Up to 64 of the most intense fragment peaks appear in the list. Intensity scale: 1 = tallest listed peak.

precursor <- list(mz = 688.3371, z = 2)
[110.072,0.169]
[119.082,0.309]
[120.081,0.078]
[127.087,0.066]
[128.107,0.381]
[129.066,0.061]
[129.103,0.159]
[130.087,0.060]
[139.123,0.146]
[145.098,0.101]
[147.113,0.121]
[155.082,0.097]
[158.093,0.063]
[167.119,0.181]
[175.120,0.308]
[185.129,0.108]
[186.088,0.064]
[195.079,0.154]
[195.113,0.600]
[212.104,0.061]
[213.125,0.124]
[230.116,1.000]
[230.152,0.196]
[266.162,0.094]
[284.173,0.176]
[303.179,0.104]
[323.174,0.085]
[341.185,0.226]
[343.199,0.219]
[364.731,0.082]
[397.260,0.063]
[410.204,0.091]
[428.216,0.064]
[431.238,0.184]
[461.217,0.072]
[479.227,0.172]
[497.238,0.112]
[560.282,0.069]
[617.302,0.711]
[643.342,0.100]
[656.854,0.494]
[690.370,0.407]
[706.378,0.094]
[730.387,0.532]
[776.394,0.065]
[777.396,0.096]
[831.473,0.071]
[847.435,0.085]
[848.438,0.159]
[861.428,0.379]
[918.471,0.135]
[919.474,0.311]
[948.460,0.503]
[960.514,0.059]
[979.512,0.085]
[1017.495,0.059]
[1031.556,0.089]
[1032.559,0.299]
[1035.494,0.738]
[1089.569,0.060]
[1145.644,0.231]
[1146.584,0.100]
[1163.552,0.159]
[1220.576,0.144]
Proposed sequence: (ac)-LGQSSMLGEQGAR
Est. probability: 80%
What each peak is:
a1: 128.11
int GA: 129.07
y1-NH3: 158.09
y1: 175.12
a2: 185.13
int GQ: 186.09
b2-H2O: 195.11
b2: 213.13
y3: 303.18
b3-H2O: 323.17
b3: 341.19
b4-H2O: 410.20
b4: 428.22
y4: 431.24
b5-H2O: 497.24
y5: 560.28
y6: 617.30
y7: 730.39
y8: 861.43
y9: 948.46
y10: 1035.49
y11: 1163.55
y12: 1220.58

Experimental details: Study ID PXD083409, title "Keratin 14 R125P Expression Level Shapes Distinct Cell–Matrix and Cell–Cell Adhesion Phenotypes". Sample source (organism): Homo sapiens. The study asks how the expression level of the dominant keratin 14 R125P mutation, which causes epidermolysis bullosa simplex, reshapes the adhesome and matrisome. Integrin adhesion complexes were isolated from isogenic human keratinocyte lines expressing defined ratios of wild-type and mutant K14 and quantified by label-free spectral-count proteomics. Recorded for this sample: material: integrin adhesion complexes from keratinocytes; time: 72 h culture; extract: DTBP-crosslinked integrin adhesion complex isolation, in-gel trypsin digestion. Protease used: trypsin. Acquisition was done on Q Exactive HF.